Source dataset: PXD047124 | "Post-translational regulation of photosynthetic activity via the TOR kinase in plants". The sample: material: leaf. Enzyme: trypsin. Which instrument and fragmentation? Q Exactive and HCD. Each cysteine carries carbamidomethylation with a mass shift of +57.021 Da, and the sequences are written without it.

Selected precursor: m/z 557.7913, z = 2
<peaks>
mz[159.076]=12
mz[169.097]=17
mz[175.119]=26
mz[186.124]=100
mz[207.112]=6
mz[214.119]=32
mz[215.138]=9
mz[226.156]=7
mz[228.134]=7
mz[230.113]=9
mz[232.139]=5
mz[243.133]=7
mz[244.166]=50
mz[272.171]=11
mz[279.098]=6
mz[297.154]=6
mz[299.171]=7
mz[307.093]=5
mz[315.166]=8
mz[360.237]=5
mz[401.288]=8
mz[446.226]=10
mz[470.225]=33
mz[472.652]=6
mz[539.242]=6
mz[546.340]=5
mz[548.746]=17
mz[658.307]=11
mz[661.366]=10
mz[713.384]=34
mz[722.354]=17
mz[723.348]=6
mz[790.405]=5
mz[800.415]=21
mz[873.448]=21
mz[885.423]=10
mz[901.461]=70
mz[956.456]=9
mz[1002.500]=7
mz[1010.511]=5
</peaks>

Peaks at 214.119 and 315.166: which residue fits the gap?
The two peaks differ by 101.047; this matches threonine (T), residue mass 101.048.

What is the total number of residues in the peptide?
A total of 11 residues.

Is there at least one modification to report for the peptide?
No modifications to list.

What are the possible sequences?
NVTSPAVSDPK, 0.99

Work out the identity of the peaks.
int(PA) = 169.10 | a2 = 186.12 | b2 = 214.12 | y2-H2O = 226.16 | y2 = 244.17 | b3-H2O = 297.15 | b3 = 315.17 | y4 = 446.23 | int(PAVSD) = 470.23 | y7 = 713.38 | y8 = 800.42 | y9 = 901.46
Further peaks fit a co-eluting peptide: SAAYYQQGAR/2 at m/z 557.77, with b2 = 159.08 | y1 = 175.12 | b3 = 230.11 | y6 = 722.35 | y7 = 885.42 | y8 = 956.46